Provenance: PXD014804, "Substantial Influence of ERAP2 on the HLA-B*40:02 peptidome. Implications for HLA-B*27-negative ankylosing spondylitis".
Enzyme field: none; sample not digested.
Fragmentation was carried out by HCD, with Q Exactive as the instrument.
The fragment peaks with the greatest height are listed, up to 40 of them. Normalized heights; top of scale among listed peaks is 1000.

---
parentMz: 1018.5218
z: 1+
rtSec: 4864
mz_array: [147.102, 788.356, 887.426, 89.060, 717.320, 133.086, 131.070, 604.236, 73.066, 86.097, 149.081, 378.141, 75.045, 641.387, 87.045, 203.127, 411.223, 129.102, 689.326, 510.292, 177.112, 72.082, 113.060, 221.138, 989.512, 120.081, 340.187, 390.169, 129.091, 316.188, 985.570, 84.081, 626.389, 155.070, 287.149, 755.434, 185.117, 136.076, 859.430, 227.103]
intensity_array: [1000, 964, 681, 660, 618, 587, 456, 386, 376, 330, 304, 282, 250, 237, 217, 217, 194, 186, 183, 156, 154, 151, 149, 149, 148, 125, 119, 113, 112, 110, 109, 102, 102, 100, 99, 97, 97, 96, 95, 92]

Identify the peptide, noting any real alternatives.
{"(-17.03)-QEHPELAVL": "99%"}

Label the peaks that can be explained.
{"Imm-V": 72.08, "Imm-L/I": 86.10, "int. PEL": 340.19, "b3": 378.14, "int. PELA": 411.22, "int. PELAV": 510.29, "b5": 604.24, "y6": 641.39, "a6": 689.33, "b6": 717.32, "b7": 788.36, "a8": 859.43, "b8": 887.43}

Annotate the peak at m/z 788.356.
The identity of the m/z 788.356 peak is b7: the first 7 residues (QEHPELA), charge 1+.